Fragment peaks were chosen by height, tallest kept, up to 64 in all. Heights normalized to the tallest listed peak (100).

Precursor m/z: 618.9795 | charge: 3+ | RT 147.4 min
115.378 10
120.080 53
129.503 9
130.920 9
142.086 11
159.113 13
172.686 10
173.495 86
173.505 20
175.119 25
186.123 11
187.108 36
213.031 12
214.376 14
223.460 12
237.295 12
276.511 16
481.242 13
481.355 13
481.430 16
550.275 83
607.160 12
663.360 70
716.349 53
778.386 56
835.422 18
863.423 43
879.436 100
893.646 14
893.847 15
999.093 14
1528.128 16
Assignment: K[Carboxymethyl]VSVEDFLTDLNNFR
Probability correct: 0.75
Annotation: immonium F = 120.08, a1 = 159.11, y1 = 175.12, b3^2+ = 187.11, y4 = 550.28, y5 = 663.36, b6 = 716.35, y6 = 778.39, a7 = 835.42, b7 = 863.42, y7 = 879.44

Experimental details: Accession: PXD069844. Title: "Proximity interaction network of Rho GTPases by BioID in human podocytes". Species of origin: Homo sapiens. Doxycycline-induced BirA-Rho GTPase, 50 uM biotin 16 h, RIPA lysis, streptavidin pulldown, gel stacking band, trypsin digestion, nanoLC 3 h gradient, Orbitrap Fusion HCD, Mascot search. Experimental condition: material: immortalized podocytes, streptavidin pulldown. The protease used was trypsin. The measurements were made on Orbitrap Fusion.